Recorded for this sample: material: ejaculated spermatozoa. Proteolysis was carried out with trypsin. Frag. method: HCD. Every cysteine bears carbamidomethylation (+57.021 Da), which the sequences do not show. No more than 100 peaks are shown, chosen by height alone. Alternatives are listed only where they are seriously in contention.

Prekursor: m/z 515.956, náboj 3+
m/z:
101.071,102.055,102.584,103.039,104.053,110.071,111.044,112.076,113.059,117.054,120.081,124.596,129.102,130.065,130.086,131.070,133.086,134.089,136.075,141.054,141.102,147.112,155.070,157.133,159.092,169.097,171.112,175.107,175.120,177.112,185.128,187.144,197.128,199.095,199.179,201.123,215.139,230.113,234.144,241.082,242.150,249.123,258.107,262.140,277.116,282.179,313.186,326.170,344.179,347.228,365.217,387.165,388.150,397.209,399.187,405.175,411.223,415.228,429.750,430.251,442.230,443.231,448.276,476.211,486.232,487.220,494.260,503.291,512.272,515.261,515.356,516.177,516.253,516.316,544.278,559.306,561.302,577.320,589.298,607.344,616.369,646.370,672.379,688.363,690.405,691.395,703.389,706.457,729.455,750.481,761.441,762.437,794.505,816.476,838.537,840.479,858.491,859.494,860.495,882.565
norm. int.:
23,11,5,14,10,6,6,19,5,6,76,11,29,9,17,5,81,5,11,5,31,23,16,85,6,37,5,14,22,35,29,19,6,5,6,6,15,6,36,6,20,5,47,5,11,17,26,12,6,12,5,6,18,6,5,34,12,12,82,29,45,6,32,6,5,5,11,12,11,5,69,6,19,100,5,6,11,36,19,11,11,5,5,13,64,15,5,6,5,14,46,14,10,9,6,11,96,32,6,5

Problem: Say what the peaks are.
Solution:
147.112,y1+ +K
234.144,y2+ +S
347.228,y3+ +L
448.276,y4+ +T
577.320,y5+ +E
690.405,y6+ +L
761.441,y7+ +A
858.491,y8+ +P
429.750,y8++
185.128,b2+ +AI
313.186,b3+ +Q
442.230,b4+ +E
589.298,b5+ +F
688.363,b6+ +V
129.102,y1-H2O+
130.086,y1-NH3+
559.306,y5-H2O+
840.479,y8-H2O+
157.133,a2+
561.302,a5+
141.102,int PA-CO
169.097,int PA
187.144,int TL-CO
197.128,int VP
201.123,int LS
215.139,int TL
230.113,int QE-CO
242.150,int IQ
249.123,int EF-CO
258.107,int QE
277.116,int EF
282.179,int PAL
326.170,int LET-H2O
344.179,int LET
387.165,int QEF-H2O
405.175,int QEF
411.223,int PALE
512.272,int PALET
101.071,Imm-Q
102.055,Imm-E
120.081,Imm-F
430.251,y8++ M+1
443.231,b4+ M+1
859.494,y8+ M+1
860.495,y8+ M+2

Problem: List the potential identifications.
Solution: AIQEFVPALETLSK
Certainty: 0.99
Other possibilities: none in contention

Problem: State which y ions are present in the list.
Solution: y1, y2, y3, y4, y5, y6, y7 and y8.

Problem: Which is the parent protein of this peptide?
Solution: Protein FAM81B (FAM81B, Q96LP2), residues 244 to 257.